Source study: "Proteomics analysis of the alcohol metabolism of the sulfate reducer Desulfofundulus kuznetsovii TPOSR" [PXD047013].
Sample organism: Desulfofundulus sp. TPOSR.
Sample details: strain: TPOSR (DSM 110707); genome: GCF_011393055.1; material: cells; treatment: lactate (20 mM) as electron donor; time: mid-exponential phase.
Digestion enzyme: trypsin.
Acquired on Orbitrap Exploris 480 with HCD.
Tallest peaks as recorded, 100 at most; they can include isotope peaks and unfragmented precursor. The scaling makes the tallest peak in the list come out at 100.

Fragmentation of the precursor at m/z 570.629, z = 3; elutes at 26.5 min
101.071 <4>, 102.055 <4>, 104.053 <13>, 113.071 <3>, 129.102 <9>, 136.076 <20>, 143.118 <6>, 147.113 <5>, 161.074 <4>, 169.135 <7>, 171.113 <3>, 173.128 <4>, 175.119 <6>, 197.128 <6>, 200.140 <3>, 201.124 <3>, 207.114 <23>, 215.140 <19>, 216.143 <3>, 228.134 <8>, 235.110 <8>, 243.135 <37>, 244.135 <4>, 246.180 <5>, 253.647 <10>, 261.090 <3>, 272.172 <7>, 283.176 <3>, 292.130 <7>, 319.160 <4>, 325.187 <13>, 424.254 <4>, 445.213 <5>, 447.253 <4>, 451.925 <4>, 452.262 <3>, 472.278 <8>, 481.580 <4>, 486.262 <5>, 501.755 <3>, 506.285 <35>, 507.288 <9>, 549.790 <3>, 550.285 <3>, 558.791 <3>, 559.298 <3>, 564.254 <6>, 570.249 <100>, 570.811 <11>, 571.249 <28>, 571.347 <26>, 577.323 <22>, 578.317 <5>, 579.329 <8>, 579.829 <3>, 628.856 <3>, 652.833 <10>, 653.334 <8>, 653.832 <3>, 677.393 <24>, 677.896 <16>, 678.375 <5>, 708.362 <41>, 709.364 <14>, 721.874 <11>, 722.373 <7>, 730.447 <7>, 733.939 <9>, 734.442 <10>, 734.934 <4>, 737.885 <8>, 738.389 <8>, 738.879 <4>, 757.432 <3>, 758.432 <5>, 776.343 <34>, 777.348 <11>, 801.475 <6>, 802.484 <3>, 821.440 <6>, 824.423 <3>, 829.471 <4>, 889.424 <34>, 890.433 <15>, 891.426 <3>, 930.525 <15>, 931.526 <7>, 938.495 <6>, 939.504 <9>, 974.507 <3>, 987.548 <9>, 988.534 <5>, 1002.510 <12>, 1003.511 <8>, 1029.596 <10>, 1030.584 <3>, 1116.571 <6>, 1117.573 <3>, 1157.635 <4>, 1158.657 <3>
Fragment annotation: 102.055 = Imm-E, 104.053 = Imm-M, 175.119 = y1, 253.647 = y4^2+, 272.172 = y2, 445.213 = b7^2+, 501.755 = b8^2+, 506.285 = y4, 507.288 = y4 isotope, 564.254 = b4, 577.323 = y5, 708.362 = y6, 709.364 = y6 isotope, 776.343 = b6, 777.348 = b6 isotope, 821.440 = y7, 889.424 = b7, 890.433 = b7 isotope, 1002.510 = b8, 1003.511 = b8 isotope
Peptide: FREMPDLIMAPHPR (very strong)
Modifications: none
Matched intensity: 30%
Backbone bonds with an ion: 8 of 13
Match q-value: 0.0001
Source protein: Capsule polysaccharide biosynthesis protein (SAMN02745219_01865, A0A1M6GZQ5)
Neutral mass: 1708.865 Da
Order not fixed by the main ion series: F1-M4, P5-D6, P11-H12